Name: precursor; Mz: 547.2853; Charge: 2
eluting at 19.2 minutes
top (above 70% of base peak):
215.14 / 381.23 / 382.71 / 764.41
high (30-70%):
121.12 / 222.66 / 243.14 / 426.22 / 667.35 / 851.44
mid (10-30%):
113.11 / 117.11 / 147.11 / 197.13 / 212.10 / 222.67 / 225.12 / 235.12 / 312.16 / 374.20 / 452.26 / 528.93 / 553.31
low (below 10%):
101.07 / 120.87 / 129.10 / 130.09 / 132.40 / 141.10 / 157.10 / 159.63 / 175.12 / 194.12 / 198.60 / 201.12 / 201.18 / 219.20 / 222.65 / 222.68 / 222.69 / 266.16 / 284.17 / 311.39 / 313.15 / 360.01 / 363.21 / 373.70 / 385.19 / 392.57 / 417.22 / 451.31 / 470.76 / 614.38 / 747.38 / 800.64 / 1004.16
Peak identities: y1 +K (147.11) | y2 +H (284.17) | y3 +P (381.23) | y4 +A (452.26) | y5 +T (553.31) | y6 +N (667.35) | y7 +P (764.41) | y7^2+ (382.71) | y8 +S (851.44) | y8^2+ (426.22) | b2 +EL (243.14) | y1-18 (129.10) | y1-17 (130.09) | y2-18 (266.16) | y3-18 (363.21) | y7-17 (747.38) | y7-18^2+ (373.70) | y7-17^2+ (374.20) | y8-18^2+ (417.22) | b2-18 (225.12) | b3-18 (312.16) | a2 (215.14) | int LS (201.12) | int PN (212.10) | int PH (235.12) | int PNT (313.15)
Top hit: ELSPNTAPHK
Conf.: 0.99
Molecular formula: C47H76N14O16
Calculated monoisotopic mass: 1092.5564 Da
Mass error: -0.3 ppm
Share of listed intensity explained: 70%
Backbone bonds with an ion: 8 of 9
Protein's organism: Homo sapiens
Order not shown by the fragments: E1-L2

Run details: The biological material was derived from Homo sapiens. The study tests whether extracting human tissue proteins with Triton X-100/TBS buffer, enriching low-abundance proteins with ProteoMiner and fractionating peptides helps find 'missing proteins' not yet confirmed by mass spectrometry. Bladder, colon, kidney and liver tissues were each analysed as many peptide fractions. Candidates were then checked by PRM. Fragmentation used: HCD.